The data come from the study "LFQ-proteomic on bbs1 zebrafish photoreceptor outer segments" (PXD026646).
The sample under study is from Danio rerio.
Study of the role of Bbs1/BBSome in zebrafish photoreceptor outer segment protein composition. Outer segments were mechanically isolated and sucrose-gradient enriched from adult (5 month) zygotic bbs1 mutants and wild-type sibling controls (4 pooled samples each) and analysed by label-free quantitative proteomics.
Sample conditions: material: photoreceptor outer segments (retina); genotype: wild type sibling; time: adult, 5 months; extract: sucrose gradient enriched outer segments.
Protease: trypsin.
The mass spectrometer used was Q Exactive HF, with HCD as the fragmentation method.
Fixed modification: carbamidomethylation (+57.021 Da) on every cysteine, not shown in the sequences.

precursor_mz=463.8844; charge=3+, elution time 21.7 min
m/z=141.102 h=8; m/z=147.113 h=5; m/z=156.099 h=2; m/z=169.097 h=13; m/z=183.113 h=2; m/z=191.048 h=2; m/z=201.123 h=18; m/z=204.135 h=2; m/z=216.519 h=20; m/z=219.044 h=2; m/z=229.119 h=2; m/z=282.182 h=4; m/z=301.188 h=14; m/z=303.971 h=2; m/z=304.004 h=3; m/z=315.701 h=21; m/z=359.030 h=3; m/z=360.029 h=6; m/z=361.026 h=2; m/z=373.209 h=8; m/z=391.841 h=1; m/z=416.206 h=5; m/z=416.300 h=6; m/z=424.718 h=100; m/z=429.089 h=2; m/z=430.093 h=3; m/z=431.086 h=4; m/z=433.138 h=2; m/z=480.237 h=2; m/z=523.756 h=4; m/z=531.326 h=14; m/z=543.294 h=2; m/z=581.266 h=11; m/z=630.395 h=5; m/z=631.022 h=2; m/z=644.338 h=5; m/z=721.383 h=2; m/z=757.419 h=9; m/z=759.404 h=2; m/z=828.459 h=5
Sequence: DLDSAEKEEPEK
Match confidence: 0.90
Modified residues: none | Elemental formula: C57H92N14O26 | Precursor error: +0.5 ppm | Explained intensity: 15% | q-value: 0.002 | Observed mass: 1388.631 Da
Assignments:
147.113 y1
201.123 a2
229.119 b2
373.209 y3
480.237 y8++
523.756 y9++
581.266 y10++